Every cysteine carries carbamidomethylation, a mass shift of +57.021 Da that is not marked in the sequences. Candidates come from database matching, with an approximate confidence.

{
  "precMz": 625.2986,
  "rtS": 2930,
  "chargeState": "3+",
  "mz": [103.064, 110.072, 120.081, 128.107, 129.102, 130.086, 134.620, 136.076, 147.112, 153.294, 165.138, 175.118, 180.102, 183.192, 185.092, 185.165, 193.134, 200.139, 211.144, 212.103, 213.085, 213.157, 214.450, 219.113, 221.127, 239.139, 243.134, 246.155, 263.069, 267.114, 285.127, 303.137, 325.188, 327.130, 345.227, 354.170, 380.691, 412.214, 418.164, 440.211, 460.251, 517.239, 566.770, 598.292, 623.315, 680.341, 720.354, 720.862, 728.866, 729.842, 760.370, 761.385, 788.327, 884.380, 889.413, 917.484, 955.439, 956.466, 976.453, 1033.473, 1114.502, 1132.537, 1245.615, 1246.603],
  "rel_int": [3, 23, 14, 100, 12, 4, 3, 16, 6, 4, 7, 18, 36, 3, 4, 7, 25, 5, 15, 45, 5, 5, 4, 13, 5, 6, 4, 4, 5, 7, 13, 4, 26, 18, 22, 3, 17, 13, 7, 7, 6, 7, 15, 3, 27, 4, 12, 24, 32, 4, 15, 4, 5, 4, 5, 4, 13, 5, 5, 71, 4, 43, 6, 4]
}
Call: [+42.0106]-IM[+15.9949]DPNIVGSEHYDVAR [0.90]
PTMs: acetylation on the N-terminus and oxidation on M2; Formula: C80H124N22O28S; Calculated monoisotopic mass: 1872.8676 Da; Mass error: +3.4 ppm; Bond coverage: 14 of 15; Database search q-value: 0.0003; Protein match: ATP synthase F(1) complex subunit beta, mitochondrial (ATP5F1B, P06576); Position in protein: 407-422; Taxon: Homo sapiens; Observed mass: 1872.874 Da
Annotation:
- 175.12: y1
- 246.16: y2
- 345.23: y3
- 460.25: y4
- 623.32: y5
- 760.37: y6
- 380.69: y6 2+
- 889.41: y7
- 976.45: y8
- 1033.47: y9
- 517.24: y9 2+
- 1132.54: y10
- 566.77: y10 2+
- 1245.62: y11
- 680.34: y12 2+
- 728.87: y13 2+
- 303.14: b2
- 418.16: b3
- 1114.50: b10
- 720.35: y13-NH3 2+
- 239.14: b2-CH4SO
- 285.13: b2-H2O
- 128.11: a1
- 185.09: int. DP-CO
- 212.10: int. PN
- 213.09: int. DP
- 263.07: int. M[+15.9949]D
- 325.19: int. PNI
- 327.13: int. DPN
- 440.21: int. DPNI
- 110.07: imm H
- 136.08: imm Y

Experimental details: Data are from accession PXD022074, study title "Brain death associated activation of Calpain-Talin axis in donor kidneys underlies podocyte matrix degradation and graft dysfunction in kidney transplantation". Organism: Homo sapiens. The sample: run type: fraction series; material: kidney cortex biopsy, pooled; fraction: gel slice 13. The digestion used trypsin. Data were collected on Q Exactive HF.